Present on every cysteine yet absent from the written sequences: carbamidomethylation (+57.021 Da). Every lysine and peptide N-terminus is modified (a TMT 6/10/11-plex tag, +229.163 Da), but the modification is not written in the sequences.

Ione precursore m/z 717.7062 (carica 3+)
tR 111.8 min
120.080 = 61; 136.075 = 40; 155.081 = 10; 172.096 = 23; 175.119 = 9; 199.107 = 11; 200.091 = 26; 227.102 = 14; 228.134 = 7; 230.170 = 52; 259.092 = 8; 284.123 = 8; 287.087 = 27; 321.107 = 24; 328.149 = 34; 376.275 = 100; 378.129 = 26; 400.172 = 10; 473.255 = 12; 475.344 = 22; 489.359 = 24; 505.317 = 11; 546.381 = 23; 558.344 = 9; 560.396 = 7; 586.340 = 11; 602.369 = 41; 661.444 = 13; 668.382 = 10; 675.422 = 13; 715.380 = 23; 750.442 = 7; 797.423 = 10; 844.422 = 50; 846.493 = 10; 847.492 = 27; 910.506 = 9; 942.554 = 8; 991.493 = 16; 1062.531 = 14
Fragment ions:
- y1 +K, 376.275
- y2 +V, 475.344
- y3 +A, 546.381
- y4 +E, 675.422
- b2 +EN, 473.255
- b3 +I, 586.340
- b4 +E, 715.380
- b5 +E, 844.422
- b6 +F, 991.493
- b7 +A, 1062.531
- a3, 558.344
- int. GP, 155.081
- int. PE-CO, 199.107
- int. PE, 227.102
- int. NI, 228.134
- int. EE, 259.092
- int. GPE, 284.123
- F immonium, 120.080
- whole tag, 230.170
Matches:
  ENIEEFAMGPEEAVK (0.99)
Mods: only the fixed ones
Elemental formula: C89[13C]8H153N19[15N]2O31S
Calculated mass: 2150.0971 Da
Error: -0.2 ppm
Matched intensity: 54%
Backbone bonds with an ion: 10 of 14
Source protein: Armadillo repeat-containing protein 6 (ARMC6, Q6NXE6)
Taxon: Homo sapiens
Observed mass: 2150.097 Da

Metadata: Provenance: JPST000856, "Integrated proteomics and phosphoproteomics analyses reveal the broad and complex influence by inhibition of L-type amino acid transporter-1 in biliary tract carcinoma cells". The sample originates from Homo sapiens. The sample: strain: KKU-213; material: biliary tract cancer cells; extract: whole proteome. Enzyme used for proteolysis: trypsin. The data come from Q Exactive.